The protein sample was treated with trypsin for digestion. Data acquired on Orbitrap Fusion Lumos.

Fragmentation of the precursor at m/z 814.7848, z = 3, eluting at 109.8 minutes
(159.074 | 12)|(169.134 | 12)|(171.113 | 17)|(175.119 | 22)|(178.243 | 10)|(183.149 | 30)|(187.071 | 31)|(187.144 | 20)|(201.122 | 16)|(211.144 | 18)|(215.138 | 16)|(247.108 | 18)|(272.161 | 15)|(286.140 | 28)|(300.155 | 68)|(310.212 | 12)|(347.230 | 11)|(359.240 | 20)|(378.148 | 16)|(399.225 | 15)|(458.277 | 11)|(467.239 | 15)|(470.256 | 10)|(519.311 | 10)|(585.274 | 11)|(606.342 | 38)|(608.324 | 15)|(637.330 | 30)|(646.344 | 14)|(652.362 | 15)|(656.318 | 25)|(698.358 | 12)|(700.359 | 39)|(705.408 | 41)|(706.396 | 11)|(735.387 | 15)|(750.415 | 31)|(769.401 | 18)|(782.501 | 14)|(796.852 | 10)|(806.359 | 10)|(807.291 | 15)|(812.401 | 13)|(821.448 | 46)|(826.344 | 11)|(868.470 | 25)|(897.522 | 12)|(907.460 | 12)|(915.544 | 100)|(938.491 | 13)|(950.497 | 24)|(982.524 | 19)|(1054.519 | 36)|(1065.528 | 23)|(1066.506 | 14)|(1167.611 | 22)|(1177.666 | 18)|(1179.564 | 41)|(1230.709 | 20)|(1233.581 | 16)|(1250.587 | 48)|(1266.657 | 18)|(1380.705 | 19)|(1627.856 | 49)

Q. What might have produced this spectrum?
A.
* DALVAVSNHFLVNFPIVSTATVK: 99%

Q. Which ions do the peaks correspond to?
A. 347.230 [y3], 519.311 [y5], 606.342 [y6], 705.408 [y7], 915.544 [y9], 458.277 [y9^2+], 187.071 [b2], 300.155 [b3], 399.225 [b4], 470.256 [b5], 907.460 [b9], 1054.519 [b10], 1167.611 [b11], 1266.657 [b12], 1380.705 [b13], 201.122 [y4-NH3^2+], 897.522 [y9-H2O], 159.074 [a2], 272.161 [a3], 310.212 [int PIV]

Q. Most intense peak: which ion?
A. The peak at m/z 915.544 is the ion y9, which here means the last 9 residues (PIVSTATVK), charge 1+.

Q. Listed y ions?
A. y3, y5, y6, y7 and y9.